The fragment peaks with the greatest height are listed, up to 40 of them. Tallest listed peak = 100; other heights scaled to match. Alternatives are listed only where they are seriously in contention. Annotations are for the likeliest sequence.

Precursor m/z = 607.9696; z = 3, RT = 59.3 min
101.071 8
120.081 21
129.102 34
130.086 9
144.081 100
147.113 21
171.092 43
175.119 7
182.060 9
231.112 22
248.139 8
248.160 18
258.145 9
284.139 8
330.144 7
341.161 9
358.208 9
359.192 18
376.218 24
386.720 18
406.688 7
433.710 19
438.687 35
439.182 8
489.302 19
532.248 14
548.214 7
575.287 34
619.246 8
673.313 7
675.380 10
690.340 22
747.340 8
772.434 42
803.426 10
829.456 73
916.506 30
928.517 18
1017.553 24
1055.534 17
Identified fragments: y1 +K at 147.113, y2 +T at 248.160, y3 +Q at 376.218, y4 +I at 489.302, y5 +W at 675.380, y6 +P at 772.434, y6++ at 386.720, y7 +G at 829.456, y8 +V at 928.517, b7 at 747.340, y1-H2O at 129.102, y1-NH3 at 130.086, y3-H2O at 358.208, y3-NH3 at 359.192, b3-NH3 at 330.144, a1 at 101.071, a2 at 248.139, internal PW at 284.139, internal GPW at 341.161, F immonium at 120.081
Rank 1: QFASQANM[Oxidation]VGPWIQTK
P(correct): 99%
Cleavages seen: 9 of 15 | Organism: Mus musculus

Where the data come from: This one is from Mus musculus. Sample details: strain: mHippoE-2; material: hippocampal cell line lysate; extract: RNA pulldown, streptavidin-agarose, biotin elution. Proteins were proteolysed with trypsin. MS used: Q Exactive HF.